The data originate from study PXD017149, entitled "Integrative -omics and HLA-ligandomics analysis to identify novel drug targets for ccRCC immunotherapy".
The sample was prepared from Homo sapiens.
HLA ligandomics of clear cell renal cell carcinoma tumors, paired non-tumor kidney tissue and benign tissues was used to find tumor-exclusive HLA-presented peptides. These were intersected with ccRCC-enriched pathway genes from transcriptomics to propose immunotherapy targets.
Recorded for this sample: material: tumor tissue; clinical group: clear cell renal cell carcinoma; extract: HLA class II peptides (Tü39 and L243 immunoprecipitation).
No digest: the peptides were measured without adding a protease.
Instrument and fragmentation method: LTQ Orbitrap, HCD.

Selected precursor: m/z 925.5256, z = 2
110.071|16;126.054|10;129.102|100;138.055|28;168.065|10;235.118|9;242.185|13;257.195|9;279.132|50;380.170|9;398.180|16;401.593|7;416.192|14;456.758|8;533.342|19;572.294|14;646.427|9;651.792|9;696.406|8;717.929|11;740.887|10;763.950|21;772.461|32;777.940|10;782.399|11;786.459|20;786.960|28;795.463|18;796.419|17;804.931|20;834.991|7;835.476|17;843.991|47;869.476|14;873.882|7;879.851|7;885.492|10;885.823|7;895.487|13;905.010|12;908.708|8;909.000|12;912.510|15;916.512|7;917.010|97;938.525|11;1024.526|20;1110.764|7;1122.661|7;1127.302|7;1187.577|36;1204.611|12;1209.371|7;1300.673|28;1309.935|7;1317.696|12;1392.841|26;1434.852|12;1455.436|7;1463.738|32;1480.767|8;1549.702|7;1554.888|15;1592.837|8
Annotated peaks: H immonium 110.071, int. HP 235.118, b2 242.185, int. KK 257.195, y2 279.132, y3-H2O 398.180, y3 416.192, y7²⁺ 456.758, b4 533.342, y4 572.294, b5 646.427, b11²⁺ 717.929, y11²⁺ 740.887, b12-NH3²⁺ 777.940, y6-NH3 782.399, b12²⁺ 786.459, b12²⁺ iso1 786.960, y12-NH3²⁺ 796.419, y12²⁺ 804.931, b13²⁺ 834.991, y7-NH3 895.487, y7 912.510, prec-H2O²⁺ 916.512, prec-NH3²⁺ 917.010, b7 938.525, y8-NH3 1024.526, b9 1122.661, y9-NH3 1187.577, y9 1204.611, y10-NH3 1300.673, y10 1317.696, b11 1434.852, y11-NH3 1463.738, y11 1480.767, b12-NH3 1554.888
Possible peptides:
1. LKKYLYEIARRHPY - near certain
Mods: none
Elemental formula: C88H136N24O20
Calculated mass: 1849.0363 Da
Mass error: +0.2 ppm
Explained intensity: 58%
Cleavages seen: 10 of 13
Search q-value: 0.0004
Source protein: Albumin (ALB, P02768)
Location: 159-172
Species: Homo sapiens
Precursor neutral mass: 1849.037 Da